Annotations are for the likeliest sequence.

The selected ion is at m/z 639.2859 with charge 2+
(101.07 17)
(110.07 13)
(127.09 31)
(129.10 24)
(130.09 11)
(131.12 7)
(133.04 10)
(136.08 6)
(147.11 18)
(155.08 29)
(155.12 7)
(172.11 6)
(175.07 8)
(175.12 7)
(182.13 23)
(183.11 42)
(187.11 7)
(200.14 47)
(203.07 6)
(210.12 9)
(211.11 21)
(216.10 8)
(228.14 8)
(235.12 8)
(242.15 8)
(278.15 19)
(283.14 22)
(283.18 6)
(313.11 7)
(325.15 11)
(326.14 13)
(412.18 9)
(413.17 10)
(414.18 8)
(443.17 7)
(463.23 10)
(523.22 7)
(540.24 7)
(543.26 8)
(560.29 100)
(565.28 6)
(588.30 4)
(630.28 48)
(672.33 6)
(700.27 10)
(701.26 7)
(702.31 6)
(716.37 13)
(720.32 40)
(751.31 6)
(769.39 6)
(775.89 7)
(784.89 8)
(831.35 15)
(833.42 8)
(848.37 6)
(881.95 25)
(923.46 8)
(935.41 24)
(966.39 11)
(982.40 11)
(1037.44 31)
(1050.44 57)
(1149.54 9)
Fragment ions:
* 101.07 = a1
* 127.09 = internal PG-28
* 129.10 = y1-18
* 130.09 = y1-17
* 133.04 = immonium C(cam)
* 147.11 = y1
* 155.08 = internal PG
* 175.07 = internal DS-28
* 200.14 = a2
* 203.07 = internal DS
* 210.12 = b2-18
* 211.11 = b2-17
* 216.10 = internal SQ
* 228.14 = b2
* 278.15 = y2
* 283.14 = internal PGQ
* 325.15 = b3-18
* 326.14 = b3-17
* 412.18 = b4-18
* 413.17 = b4-17
* 414.18 = internal PGQM
* 443.17 = internal QC[+57.0215]PG
* 463.23 = y4
* 540.24 = b5-18
* 543.26 = y5-17
* 560.29 = y5
* 630.28 = prec-18^2
* 700.27 = b6-18
* 701.26 = b6-17
* 720.32 = y6
* 831.35 = y7-17
* 848.37 = y7
* 935.41 = y8
* 982.40 = b9-18
* 1050.44 = y9
Possible sequences:
  QVDSQC[+57.0215]PGQMK, 0.99
Monoisotopic mass: 1276.5540 Da | Mass error: +2.5 ppm | Matched intensity: 69% | Bond coverage: 8 of 10 | Source protein: WAP four-disulfide core domain protein 2 (WFDC2, Q14508) | Residues: 98-108 | Protein's organism: Homo sapiens

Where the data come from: The sample was sourced from Homo sapiens. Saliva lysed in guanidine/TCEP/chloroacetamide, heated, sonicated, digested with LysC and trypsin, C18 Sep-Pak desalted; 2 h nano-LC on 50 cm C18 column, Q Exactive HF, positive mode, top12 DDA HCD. Sample conditions: material: stimulated saliva; extract: LysC and trypsin digest; method: nano-LC C18 reversed phase, Q Exactive HF, top12 DDA HCD. Precursors were fragmented using HCD.